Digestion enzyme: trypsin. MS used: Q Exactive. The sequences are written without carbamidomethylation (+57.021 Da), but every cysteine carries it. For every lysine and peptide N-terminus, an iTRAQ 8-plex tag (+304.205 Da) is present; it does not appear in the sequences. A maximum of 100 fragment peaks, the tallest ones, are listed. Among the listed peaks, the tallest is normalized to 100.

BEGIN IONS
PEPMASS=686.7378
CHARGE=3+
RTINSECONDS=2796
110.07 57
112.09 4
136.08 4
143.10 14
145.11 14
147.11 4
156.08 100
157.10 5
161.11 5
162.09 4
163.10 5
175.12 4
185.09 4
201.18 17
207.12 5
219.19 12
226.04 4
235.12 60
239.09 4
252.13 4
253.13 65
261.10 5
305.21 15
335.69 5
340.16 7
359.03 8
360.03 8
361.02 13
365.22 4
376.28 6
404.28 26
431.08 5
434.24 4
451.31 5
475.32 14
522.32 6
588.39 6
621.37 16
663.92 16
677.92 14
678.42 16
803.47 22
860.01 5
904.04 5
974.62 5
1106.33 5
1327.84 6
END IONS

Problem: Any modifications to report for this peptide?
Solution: None to report.

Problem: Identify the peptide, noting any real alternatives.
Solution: VALEGLRPTIPPGISPH
Reliability: high, 99%

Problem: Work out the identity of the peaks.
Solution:
110.07 → imm(H)
112.09 → imm(R-NH3)
156.08 → y(1)
157.10 → int. SP-CO
185.09 → int. SP
235.12 → y(2)-H2O
252.13 → int. PPG
253.13 → y(2)
305.21 → cleaved tag
340.16 → y(3)
376.28 → a(1)
404.28 → b(1)
475.32 → b(2)
522.32 → b(7)^2
588.39 → b(3)
621.37 → b(9)^2
677.92 → b(10)^2
678.42 → b(10)^2 M+1
803.47 → b(13)^2
860.01 → b(14)^2

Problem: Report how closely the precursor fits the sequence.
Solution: Calc. m/z 686.7386, error -1.2 ppm.

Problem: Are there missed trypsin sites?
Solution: No missed sites.